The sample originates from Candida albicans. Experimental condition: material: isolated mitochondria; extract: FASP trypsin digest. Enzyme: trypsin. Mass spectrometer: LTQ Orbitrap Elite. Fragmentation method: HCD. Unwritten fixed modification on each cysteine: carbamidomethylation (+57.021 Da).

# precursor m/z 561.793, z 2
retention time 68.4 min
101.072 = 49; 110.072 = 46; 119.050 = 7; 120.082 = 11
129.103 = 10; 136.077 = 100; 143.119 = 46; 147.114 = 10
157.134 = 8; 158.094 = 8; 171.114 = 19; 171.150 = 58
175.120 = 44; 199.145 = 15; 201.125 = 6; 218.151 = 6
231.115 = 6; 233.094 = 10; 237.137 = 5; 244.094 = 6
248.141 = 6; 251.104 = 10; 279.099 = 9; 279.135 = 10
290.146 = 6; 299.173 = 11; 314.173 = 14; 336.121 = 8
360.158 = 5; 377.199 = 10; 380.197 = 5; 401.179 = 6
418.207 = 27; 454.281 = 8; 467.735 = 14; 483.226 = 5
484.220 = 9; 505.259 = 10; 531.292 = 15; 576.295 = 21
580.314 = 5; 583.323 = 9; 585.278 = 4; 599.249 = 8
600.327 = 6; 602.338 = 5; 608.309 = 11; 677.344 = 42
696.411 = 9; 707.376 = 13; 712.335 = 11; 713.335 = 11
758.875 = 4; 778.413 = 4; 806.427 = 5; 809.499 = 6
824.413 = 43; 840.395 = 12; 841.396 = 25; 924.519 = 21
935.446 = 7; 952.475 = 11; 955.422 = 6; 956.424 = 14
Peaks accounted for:
ion	m/z
y1	175.120
y3	377.199
y4	505.259
y5	576.295
y6	677.344
y7	824.413
y8	952.475
b2	171.114
b3	299.173
y1-NH3	158.094
y8-NH3	935.446
y8-H2O²⁺	467.735
a2	143.119
imm. Q	101.072
imm. F	120.082
Peptide matches:
  GLQFTAQAMR	0.99
Modifications: none
Chemical formula: C48H79N15O14S
Calculated monoisotopic mass: 1121.5652 Da
Species: Candida albicans
Observed mass: 1121.571 Da
Residues the ladder does not order: G1-L2, A8-M9
Looks chimeric with: VVDLLEHVAK (2+), giving y1 147.114, b2 199.145, y2 218.151, b3 314.173, y4 454.281, y5 583.323, y6 696.411, y8 924.519